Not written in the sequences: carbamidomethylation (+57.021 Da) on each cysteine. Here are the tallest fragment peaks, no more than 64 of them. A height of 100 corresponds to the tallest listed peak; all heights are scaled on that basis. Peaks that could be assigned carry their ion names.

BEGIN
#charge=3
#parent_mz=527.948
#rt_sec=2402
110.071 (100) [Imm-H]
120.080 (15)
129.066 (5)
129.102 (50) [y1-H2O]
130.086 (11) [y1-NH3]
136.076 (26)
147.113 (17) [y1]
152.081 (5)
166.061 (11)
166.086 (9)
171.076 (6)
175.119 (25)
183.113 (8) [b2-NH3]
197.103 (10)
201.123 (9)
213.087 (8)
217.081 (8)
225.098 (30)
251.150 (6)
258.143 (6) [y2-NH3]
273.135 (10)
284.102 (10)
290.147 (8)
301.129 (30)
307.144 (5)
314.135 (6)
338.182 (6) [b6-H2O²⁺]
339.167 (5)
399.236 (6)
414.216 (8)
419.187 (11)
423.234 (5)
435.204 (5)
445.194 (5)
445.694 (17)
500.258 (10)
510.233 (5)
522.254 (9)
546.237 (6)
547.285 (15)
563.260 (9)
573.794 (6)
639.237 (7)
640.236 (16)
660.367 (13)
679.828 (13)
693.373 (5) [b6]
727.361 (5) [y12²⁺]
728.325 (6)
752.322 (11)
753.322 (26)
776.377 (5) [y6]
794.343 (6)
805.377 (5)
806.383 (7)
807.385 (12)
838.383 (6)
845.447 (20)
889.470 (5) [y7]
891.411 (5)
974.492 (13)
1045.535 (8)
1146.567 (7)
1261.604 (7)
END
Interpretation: KADIQHLEEDKQK
Chance of being right: 0.90
Mods: none
Formula: C67H112N20O24
Matched intensity: 28%
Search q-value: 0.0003
Source protein: Centrosomal protein of 55 kDa (Cep55, Q8BT07)
Position in protein: 287-299
Species: Mus musculus
Observed mass: 1580.822 Da
Residues the ladder does not order: A2-H6, E8-Q12
Probable co-eluting peptide: HSPDTAEGQLKEDR, charge 3, m/z 528.25; its peaks: y1 175.12, b2 225.10, y2 290.15, y3 419.19, y4 547.29, y5 660.37, y7 845.45, y8 974.49, y10 1146.57, y11 1261.60

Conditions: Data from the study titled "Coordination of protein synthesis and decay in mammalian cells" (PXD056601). Sample origin: Mus musculus. Digested with trypsin. Instrument: Orbitrap Exploris 480 (fragmentation by HCD).